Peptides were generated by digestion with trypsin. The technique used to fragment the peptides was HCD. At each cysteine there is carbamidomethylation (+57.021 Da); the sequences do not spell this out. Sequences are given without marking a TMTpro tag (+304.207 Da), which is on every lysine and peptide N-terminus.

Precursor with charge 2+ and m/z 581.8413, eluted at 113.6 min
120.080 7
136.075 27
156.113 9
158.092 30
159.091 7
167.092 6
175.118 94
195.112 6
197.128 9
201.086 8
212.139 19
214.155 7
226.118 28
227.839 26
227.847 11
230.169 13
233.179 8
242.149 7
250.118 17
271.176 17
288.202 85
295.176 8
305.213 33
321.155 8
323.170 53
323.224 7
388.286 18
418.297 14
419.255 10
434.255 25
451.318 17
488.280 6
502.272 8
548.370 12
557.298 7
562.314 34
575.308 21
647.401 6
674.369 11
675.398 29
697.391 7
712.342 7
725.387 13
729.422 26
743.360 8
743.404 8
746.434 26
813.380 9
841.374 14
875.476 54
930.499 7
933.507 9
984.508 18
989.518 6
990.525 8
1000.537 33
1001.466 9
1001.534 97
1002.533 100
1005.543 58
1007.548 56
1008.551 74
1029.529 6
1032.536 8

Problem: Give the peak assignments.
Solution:
* 175.12 = y1 +R
* 288.20 = y2 +L
* 488.28 = y4 +AE
* 729.42 = y6 +QL
* 434.26 = b1 +E
* 562.31 = b2 +Q
* 675.40 = b3 +L
* 746.43 = b4 +A
* 875.48 = b5 +E
* 158.09 = y1-NH3
* 271.18 = y2-NH3
* 647.40 = a3
* 305.21 = whole tag

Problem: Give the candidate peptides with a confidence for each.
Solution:
1) EQLAELR | probable, 95%